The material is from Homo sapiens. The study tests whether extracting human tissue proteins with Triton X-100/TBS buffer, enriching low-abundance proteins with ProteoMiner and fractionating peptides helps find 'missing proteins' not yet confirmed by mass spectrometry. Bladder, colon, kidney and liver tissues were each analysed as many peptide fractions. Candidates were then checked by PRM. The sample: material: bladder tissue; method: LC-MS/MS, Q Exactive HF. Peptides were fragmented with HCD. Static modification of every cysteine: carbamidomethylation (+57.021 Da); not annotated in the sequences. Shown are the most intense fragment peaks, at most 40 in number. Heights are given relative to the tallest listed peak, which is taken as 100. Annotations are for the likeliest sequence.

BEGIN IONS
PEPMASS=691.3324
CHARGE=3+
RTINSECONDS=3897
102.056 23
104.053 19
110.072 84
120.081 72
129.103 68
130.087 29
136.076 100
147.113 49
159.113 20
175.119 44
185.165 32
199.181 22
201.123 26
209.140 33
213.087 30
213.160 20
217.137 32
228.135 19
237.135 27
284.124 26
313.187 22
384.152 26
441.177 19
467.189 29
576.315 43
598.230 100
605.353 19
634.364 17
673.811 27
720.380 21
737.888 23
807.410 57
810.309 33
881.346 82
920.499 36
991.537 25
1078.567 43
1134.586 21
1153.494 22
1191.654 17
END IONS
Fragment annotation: 147.113: y1; 605.353: y5; 720.380: y6; 807.410: y7; 920.499: y8; 991.537: y9; 1078.567: y10; 1191.654: y11; 737.888: y14^2; 237.135: b2; 467.189: b4; 598.230: b5; 810.309: b7; 881.346: b8; 441.177: b8^2; 129.103: y1-H2O; 130.087: y1-NH3; 209.140: a2; 201.123: int LS; 213.087: int PN[Deamidated]; 284.124: int PN[Deamidated]A; 104.053: M immonium; 110.072: H immonium
Leading candidate: HVDDMPN[Deamidated]ALSALSDLHAHK
ID confidence: high, 99%
Modifications: deamidation on N7 | Chemical formula: C88H138N26O30S | Monoisotopic mass: 2070.9793 Da | Mass error: -1.9 ppm | Share of listed intensity explained: 61% | Cleavages seen: 12 of 18 | Taxon: Homo sapiens | Precursor neutral mass: 2070.975 Da